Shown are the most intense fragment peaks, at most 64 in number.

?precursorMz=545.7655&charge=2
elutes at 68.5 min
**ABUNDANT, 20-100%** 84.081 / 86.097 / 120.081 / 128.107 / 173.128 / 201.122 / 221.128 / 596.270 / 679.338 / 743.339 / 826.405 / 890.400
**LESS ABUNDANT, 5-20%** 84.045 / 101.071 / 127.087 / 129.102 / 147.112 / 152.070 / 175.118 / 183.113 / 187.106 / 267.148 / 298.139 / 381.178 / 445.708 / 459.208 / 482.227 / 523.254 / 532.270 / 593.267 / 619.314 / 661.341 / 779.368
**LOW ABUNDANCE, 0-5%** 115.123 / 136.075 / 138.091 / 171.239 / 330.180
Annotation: 147.112 y1 +K, 381.178 y3 +M(ox)S, 482.227 y4 +T, 596.270 y5 +N, 743.339 y6 +F, 890.400 y7 +F, 445.708 y7²⁺, 201.122 b2 +VT, 129.102 y1-H2O, 532.270 y5-CH4SO, 679.338 y6-CH4SO, 826.405 y7-CH4SO, 183.113 b2-H2O, 330.180 b3-H2O, 173.128 a2, 84.081 imm(K-NH3), 120.081 imm(F)
Potential peptides:
1. VTFFNTM(ox)SK (99%)
PTMs: oxidation on M7
Theoretical neutral mass: 1089.5165 Da
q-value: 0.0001
Protein: cysteine--tRNA ligase (CHLRE_01g069472v5, A0A2K3E8I8)
Residues: 36-44
Species: Chlamydomonas reinhardtii
Neutral mass: 1089.516 Da
Residues the ladder does not order: V1-T2, M7-S8

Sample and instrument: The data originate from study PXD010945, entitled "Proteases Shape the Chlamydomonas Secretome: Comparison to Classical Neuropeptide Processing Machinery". The material is from Chlamydomonas reinhardtii. Peptides were produced with trypsin as the protease. Measurements were performed with Orbitrap Fusion as the instrument.